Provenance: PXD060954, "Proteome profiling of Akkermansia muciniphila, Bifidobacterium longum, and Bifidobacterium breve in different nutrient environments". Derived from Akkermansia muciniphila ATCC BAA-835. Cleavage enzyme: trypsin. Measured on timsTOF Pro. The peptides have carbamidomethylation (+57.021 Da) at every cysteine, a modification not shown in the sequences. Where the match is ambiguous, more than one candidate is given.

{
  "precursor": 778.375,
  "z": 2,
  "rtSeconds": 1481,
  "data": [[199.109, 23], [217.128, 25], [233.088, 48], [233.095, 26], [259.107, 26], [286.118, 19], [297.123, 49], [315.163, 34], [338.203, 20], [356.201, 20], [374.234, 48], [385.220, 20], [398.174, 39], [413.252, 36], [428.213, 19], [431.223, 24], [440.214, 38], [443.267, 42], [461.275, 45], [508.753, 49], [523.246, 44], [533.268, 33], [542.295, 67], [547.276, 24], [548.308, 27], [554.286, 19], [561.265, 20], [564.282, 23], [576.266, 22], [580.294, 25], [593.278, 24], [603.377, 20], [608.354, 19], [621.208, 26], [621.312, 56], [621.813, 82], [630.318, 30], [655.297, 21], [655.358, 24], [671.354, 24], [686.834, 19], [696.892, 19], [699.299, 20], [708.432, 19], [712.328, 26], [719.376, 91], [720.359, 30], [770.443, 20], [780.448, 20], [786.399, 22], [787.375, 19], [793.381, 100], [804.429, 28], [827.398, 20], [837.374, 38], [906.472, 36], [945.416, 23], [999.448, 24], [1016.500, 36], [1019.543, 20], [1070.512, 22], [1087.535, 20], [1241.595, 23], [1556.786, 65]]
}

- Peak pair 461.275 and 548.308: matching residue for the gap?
  Measured gap 87.033 versus residue mass 87.032: a match to serine (S).

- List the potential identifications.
  #1 LFLSSGNPEAAATMF (near certain)

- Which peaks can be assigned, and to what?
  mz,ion
719.376,b7
297.123,y2
461.275,b4
443.267,b4-H2O
398.174,y3
440.214,int(PEAAA)
837.374,y8
1016.500,b10
315.163,int(AAAT)
548.308,b5
593.278,y6-H2O
1241.595,b13-H2O
1070.512,b11-NH3
1087.535,b11

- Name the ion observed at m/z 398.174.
  Ion: y3. m/z: 398.174. Corresponds to the last 3 residues (TMF), charge 1+.

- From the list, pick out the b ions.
  b4, b5, b7, b10 and b11.

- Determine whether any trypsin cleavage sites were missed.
  The peptide contains none.

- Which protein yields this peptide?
  Tetratricopeptide TPR_2 repeat protein (Amuc_1240, B2URI0), residues 158 to 172.